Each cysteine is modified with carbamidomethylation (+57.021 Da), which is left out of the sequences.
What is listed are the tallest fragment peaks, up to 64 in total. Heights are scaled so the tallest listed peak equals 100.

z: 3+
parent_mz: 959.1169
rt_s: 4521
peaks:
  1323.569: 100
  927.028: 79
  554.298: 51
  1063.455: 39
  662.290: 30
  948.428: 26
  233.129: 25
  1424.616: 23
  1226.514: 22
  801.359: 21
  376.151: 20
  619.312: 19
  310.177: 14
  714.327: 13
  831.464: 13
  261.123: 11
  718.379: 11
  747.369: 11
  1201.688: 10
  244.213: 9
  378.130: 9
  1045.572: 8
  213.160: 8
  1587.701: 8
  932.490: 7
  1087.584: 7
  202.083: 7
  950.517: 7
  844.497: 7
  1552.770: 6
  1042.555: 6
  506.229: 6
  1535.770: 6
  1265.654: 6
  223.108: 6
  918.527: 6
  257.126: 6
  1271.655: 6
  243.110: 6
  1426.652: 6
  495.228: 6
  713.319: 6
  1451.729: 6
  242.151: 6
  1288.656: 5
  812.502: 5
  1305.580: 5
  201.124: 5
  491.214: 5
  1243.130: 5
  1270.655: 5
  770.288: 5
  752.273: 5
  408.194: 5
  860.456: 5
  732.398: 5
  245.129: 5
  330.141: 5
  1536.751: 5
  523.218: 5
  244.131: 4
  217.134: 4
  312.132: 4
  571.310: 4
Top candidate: VIKDDFLQQNSYTPYDFSCPFYK (almost certain)
Modified residues: only the fixed ones
Mass error: +2.7 ppm
Share of listed intensity explained: 70%
Bonds covered: 15 of 22
Stretches of unproven order: V1-I2, K3-D5, N10-S11, P20-F21, Y22-K23
Explained peaks:
202.083,int. NS
213.160,b2
217.134,int. PF-CO
233.129,int. PY-CO
242.151,int. LQ
243.110,int. QN
244.131,int. KD
245.129,int. PF
257.126,int. QQ
261.123,int. PY
310.177,y2
312.132,int. QNS-H2O
330.141,int. QNS
376.151,int. PYD
378.130,int. DDF
408.194,int. PFY
491.214,int. DDFL
506.229,int. KDDF
523.218,int. PYDF
554.298,y4
571.310,b5
662.290,y10++
714.327,y5
718.379,b6
770.288,int. PYDFSC
801.359,y6
831.464,b7
948.428,y7
1063.455,y8
1087.584,b9
1226.514,y9
1270.655,b11-H2O
1271.655,b11-H2O 13C
1288.656,b11
1305.580,y10-H2O
1323.569,y10
1424.616,y11
1451.729,b12
1552.770,b13
1587.701,y12

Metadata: The sample was sourced from Entamoeba histolytica HM-1:IMSS. Sample details: strain: HM-1:IMSS; material: trophozoites; genotype: HA-EhRacM overexpression; treatment: DSP crosslinking; medium: BIS medium; extract: anti-HA co-immunoprecipitation eluate. Digestion of the proteins employed trypsin. MS/MS acquired on Orbitrap Fusion Lumos.